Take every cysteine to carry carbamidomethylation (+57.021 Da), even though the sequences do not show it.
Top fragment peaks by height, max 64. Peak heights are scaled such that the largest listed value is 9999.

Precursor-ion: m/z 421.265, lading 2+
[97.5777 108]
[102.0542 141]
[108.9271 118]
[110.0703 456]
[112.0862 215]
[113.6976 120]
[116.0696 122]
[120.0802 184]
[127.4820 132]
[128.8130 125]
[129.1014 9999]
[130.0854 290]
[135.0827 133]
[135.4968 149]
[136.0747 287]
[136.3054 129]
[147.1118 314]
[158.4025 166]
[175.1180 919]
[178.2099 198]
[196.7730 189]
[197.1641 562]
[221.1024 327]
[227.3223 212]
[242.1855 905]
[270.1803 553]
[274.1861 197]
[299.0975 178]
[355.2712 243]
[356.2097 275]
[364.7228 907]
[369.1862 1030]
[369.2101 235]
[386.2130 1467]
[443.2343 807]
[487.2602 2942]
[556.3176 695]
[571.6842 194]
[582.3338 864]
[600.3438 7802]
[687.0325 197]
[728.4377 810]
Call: IKITPNR [99%]
Modified residues: none | Chemical formula: C37H68N12O10 | Share of listed intensity explained: 51% | Bond coverage: 5 of 6 | From protein: Vacuolar membrane protease (Fjoh_0871, A5FLL2) | Residues: 653-659 | Taxon: Flavobacterium johnsoniae | Order taken from the database: P5-N6
Annotation: 600.34 [y5] | 487.26 [y4] | 386.21 [y3] | 369.19 [y3-NH3] | 175.12 [y1] | 364.72 [y6 2+] | 242.19 [b2] | 582.33 [y5-H2O] | 728.44 [y6] | 356.21 [y6-NH3 2+] | 355.27 [b3] | 112.09 [imm(R-NH3)]

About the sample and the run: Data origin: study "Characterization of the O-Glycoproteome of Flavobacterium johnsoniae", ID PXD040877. Taxon: Flavobacterium johnsoniae UW101. Sample details: strain: UW101; extract: SDS-PAGE gel bands, trypsin digest. Protein cleavage by trypsin. What were the spectra measured on? Orbitrap Fusion Lumos.